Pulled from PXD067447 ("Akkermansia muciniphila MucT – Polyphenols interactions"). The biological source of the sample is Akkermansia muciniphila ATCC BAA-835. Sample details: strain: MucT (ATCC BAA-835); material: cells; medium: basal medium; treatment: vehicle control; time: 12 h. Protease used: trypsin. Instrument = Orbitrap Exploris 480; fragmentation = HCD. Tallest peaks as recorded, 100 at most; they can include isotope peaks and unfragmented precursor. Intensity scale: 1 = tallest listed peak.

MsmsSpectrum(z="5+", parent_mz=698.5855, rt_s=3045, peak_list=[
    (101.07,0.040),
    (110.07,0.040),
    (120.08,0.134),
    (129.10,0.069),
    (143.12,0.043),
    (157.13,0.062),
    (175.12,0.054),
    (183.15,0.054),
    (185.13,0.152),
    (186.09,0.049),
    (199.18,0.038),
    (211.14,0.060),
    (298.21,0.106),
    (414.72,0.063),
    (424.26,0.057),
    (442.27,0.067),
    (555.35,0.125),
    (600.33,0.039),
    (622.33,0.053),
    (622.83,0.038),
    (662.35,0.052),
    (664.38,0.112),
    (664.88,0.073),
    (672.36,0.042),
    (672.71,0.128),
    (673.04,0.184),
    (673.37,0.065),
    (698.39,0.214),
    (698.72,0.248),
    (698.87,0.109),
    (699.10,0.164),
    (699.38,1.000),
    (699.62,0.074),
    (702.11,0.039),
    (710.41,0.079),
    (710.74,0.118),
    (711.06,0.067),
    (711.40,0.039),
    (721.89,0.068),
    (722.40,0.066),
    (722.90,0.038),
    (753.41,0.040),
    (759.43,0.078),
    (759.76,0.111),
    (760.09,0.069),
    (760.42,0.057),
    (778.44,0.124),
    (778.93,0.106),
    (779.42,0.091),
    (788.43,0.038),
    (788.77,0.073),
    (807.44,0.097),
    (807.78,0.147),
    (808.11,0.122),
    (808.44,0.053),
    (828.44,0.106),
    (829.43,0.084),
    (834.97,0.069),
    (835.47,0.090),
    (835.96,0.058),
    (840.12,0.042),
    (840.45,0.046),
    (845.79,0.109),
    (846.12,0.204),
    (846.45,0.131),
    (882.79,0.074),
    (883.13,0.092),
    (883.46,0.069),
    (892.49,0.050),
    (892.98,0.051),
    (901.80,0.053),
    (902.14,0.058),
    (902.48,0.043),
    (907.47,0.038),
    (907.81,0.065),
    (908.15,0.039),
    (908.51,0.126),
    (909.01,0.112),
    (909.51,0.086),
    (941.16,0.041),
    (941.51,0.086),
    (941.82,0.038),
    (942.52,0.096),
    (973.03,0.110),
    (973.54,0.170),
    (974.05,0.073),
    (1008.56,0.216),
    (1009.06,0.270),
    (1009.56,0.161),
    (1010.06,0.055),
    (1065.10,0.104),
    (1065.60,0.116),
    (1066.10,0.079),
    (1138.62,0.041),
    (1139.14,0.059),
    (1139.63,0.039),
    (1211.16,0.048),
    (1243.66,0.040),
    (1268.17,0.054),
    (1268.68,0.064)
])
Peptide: IALISGITGQDGSFLAEFLIDKGYEVHGILRR, 99%
Mods: none
Molecular formula: C159H254N42O46
Explained intensity: 50%
Cleavages seen: 19 of 31
Species: Akkermansia muciniphila
Order not fixed by the main ion series: I1-A2, I4-G6, G9-Q10, G23-R31
Fragment matches:
101.07,imm. Q
110.07,imm. H
120.08,imm. F
157.13,a2
175.12,y1
185.13,b2
186.09,int GQ
298.21,b3
555.35,b6
600.33,y10²⁺
664.38,y11²⁺
664.88,y11²⁺ iso1
672.71,y17³⁺
710.41,y18³⁺
710.74,y18³⁺ iso1
721.89,y12²⁺
722.40,y12²⁺ iso1
722.90,y12²⁺ iso2
759.43,y19³⁺
759.76,y19³⁺ iso1
778.44,y13²⁺
788.43,y20³⁺
788.77,y20³⁺ iso1
807.44,y21³⁺
807.78,y21³⁺ iso1
808.11,y21³⁺ iso2
808.44,y21³⁺ iso3
834.97,y14²⁺
835.47,y14²⁺ iso1
845.79,y22³⁺
846.12,y22³⁺ iso1
846.45,y22³⁺ iso2
907.47,y24³⁺
907.81,y24³⁺ iso1
908.15,y24³⁺ iso2
908.51,y15²⁺
909.01,y15²⁺ iso1
909.51,y15²⁺ iso2
941.16,y25³⁺
941.51,y25³⁺ iso1
973.03,y16²⁺
1008.56,y17²⁺
1009.06,y17²⁺ iso1
1009.56,y17²⁺ iso2
1010.06,y17²⁺ iso3
1065.10,y18²⁺
1065.60,y18²⁺ iso1
1066.10,y18²⁺ iso2
1138.62,y19²⁺
1268.17,y22²⁺